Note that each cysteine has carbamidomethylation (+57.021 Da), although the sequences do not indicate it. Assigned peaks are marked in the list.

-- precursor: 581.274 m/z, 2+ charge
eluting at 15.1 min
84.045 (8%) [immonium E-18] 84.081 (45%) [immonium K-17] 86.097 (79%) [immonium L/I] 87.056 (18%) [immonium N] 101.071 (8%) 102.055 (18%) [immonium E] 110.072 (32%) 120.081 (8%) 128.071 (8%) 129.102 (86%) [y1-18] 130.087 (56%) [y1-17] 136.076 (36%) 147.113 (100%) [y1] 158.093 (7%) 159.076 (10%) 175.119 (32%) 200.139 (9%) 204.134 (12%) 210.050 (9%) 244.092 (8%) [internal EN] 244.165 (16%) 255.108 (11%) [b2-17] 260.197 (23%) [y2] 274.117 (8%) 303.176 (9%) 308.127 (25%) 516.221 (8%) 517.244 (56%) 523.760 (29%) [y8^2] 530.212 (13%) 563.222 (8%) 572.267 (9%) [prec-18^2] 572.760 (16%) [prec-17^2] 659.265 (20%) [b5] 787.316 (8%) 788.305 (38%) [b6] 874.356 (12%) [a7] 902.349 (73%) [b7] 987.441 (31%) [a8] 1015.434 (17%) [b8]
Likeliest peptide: DREEEENLK, probability 99%
Modified residues: none
Molecular formula: C46H76N14O21
Explained intensity: 68%
Bonds covered: 5 of 8
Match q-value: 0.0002
Protein match: Sister chromatid cohesion protein DCC1 (dscc-1, O44992)
Position in protein: 202-210
Taxon: Caenorhabditis elegans
Measured neutral mass: 1160.533 Da
Order taken from the database: R2-E5

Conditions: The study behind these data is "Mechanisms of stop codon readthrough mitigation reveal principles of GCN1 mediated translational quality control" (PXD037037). Species in the dataset: Caenorhabditis elegans and Homo sapiens. Protein cleavage by trypsin. Instrument: Q Exactive HF, HCD.